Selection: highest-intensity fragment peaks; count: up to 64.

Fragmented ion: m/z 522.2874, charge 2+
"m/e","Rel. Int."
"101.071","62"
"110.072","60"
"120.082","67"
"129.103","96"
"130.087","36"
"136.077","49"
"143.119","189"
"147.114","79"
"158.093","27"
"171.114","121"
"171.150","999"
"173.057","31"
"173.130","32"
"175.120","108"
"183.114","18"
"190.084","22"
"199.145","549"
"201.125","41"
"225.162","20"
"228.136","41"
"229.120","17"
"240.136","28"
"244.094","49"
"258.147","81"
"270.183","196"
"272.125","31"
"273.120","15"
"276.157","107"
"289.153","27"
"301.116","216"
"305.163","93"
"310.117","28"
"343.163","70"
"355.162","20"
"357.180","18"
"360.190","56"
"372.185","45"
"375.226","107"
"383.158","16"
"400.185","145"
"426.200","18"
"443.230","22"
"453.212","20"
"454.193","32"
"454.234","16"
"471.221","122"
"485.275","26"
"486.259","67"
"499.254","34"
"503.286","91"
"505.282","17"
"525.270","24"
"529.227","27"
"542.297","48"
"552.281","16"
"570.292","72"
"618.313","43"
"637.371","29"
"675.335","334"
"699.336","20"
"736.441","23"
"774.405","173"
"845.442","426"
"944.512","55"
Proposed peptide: VVAVGDQVEK
Match confidence: fairly high, 90%
Alternative assignments: -
Modified residues: none; Chemical formula: C45H78N12O16; Theoretical neutral mass: 1042.5659 Da; Precursor mass error: -5.4 ppm; Share of listed intensity explained: 78%; Bond coverage: 9 of 9; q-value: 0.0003; Neutral mass: 1042.560 Da
What each peak is: Imm-Q 101.071; y1-H2O 129.103; y1-NH3 130.087; VA-CO internal 143.119; y1 147.114; VA internal 171.114; a2 171.150; GD internal 173.057; b2 199.145; VE-CO internal 201.125; QV internal 228.136; VE internal 229.120; DQ internal 244.094; y2-H2O 258.147; b3 270.183; VGD internal 272.125; y2 276.157; GDQ internal 301.116; DQV internal 343.163; QVE internal 357.180; y3 375.226; VGDQ internal 400.185; y4-H2O 485.275; y4-NH3 486.259; y4 503.286; y5 618.313; y6 675.335; y7 774.405; y8 845.442; y9 944.512

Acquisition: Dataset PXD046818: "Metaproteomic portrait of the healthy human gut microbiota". Re-analysis of ten public label-free fecal metaproteomics datasets from healthy adults across several countries, aiming to define core and variable gut microbial functions and taxon contributions to metabolic pathways. Results are rank-based or averaged across datasets because preparation and analytical methods differ. Conditions of this sample: organism: human gut metagenome; material: feces; clinical group: healthy. Protease for the digest: trypsin. Instrument used: orbitrap. Fragmentation used: HCD.